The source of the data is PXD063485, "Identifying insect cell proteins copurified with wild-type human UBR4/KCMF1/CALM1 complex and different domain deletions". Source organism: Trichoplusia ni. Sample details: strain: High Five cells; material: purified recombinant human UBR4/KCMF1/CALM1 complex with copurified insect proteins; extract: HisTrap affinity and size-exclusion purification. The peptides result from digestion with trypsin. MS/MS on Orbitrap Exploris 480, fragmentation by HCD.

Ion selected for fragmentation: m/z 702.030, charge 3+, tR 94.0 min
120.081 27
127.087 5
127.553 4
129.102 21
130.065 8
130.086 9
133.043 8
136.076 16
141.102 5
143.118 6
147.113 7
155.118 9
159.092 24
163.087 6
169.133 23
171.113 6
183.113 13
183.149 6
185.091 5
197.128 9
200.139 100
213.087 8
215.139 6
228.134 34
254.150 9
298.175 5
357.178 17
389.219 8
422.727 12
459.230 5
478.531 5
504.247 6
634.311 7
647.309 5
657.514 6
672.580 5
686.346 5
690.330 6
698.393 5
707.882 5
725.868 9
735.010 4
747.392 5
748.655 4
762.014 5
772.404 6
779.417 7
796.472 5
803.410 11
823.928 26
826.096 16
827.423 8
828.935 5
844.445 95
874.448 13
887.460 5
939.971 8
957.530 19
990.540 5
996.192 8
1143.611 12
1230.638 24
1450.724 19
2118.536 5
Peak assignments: y1 +K at 147.113 | y5 at 634.311 | y6 +L at 747.392 | y7 +P at 844.445 | y7(2+) at 422.727 | y8 +L at 957.530 | y9 +W at 1143.611 | y10 +S at 1230.638 | y12 +GY at 1450.724 | y12(2+) at 725.868 | y14(2+) +PV at 823.928 | y15(2+) +T at 874.448 | b2 +NL at 228.134 | b3 +E at 357.178 | y1-H2O at 129.102 | y1-NH3 at 130.086 | y7-NH3 at 827.423 | a2 at 200.139 | internal-PV-CO at 169.133 | internal-PV at 197.128 | internal-PVG at 254.150 | internal-TPV at 298.175 | internal-PVGYS at 504.247 | imm(C(cam)) at 133.043 | imm(Y) at 136.076 | imm(W) at 159.092
Call: NLETPVGYSWLPLC[Carbamidomethyl]RNGK (strong)
Formula: C94H146N26O27S
Theoretical neutral mass: 2103.0571 Da
Backbone bonds with an ion: 11 of 17
Protein match: Dedicator of cytokinesis protein 7 isoform X1 (LOC113501546, A0A7E5WCS8)
Location: 676-693
Residues the ladder does not order: N1-L2, P5-V6, G7-Y8, C14-G17